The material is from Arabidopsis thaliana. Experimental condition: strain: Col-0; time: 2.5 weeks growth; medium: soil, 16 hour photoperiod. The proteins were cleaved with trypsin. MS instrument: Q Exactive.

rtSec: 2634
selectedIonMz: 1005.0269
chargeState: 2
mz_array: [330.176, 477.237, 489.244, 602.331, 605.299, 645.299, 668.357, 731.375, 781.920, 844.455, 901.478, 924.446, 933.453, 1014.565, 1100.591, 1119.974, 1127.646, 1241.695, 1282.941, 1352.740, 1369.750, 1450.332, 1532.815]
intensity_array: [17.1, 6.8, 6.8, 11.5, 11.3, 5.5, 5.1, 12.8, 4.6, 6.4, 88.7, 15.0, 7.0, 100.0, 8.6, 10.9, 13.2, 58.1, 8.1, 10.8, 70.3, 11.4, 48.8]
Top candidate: SLEFYQNILGLEINEAR, probability 99%
Mods: none
Formula: C90H141N23O29
Monoisotopic mass: 2008.0266 Da
Precursor error: +6.3 ppm
Bond coverage: 10 of 16
Neutral mass: 2008.039 Da
Assignments: y4 at 489.244, y5 at 602.331, y6 at 731.375, y7 at 844.455, y8 at 901.478, y9 at 1014.565, y10 at 1127.646, y11 at 1241.695, y12 at 1369.750, y13 at 1532.815, b4 at 477.237, y12-17 at 1352.740